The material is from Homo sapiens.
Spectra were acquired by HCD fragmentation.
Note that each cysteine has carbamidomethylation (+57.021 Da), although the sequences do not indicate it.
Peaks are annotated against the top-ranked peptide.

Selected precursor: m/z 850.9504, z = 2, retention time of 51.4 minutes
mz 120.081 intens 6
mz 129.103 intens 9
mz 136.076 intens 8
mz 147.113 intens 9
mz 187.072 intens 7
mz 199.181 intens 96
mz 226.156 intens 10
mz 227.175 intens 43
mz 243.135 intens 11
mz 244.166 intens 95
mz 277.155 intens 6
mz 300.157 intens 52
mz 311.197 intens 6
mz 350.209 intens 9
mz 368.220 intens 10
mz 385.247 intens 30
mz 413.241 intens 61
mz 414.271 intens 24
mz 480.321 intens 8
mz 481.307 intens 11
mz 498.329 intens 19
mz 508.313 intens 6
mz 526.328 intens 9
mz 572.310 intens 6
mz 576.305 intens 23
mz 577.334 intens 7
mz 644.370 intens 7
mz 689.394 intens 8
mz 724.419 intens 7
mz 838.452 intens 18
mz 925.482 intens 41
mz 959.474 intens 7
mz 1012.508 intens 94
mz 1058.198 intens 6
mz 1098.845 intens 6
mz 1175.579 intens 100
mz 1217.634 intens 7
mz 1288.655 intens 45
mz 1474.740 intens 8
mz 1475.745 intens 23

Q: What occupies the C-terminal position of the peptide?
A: K, that is, lysine.

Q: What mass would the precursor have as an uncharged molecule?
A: 1699.886 Da, i.e. (m/z − 1.00728) × 2.

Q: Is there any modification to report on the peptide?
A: No, there is none to report.

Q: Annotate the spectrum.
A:
m/z 147.113: y1+
m/z 244.166: y2+
m/z 414.271: y4+
m/z 577.334: y5+
m/z 838.452: y7+
m/z 925.482: y8+
m/z 1012.508: y9+
m/z 1175.579: y10+
m/z 1288.655: y11+
m/z 1474.740: y13+
m/z 227.175: b2+
m/z 413.241: b4+
m/z 526.328: b5+
m/z 689.394: b6+
m/z 129.103: y1-H2O+
m/z 226.156: y2-H2O+
m/z 508.313: b5-H2O+
m/z 959.474: b9-H2O+
m/z 199.181: a2+
m/z 385.247: a4+
m/z 498.329: a5+
m/z 187.072: int GE
m/z 243.135: int EL
m/z 277.155: int LY
m/z 300.157: int LGE
m/z 120.081: imm. F
m/z 136.076: imm. Y

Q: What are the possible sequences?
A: LLGELYSSNFYGLPK (confident)

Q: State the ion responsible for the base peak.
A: The annotation at m/z 1175.579 is y10+, which stands for the last 10 residues (YSSNFYGLPK), charge 1+.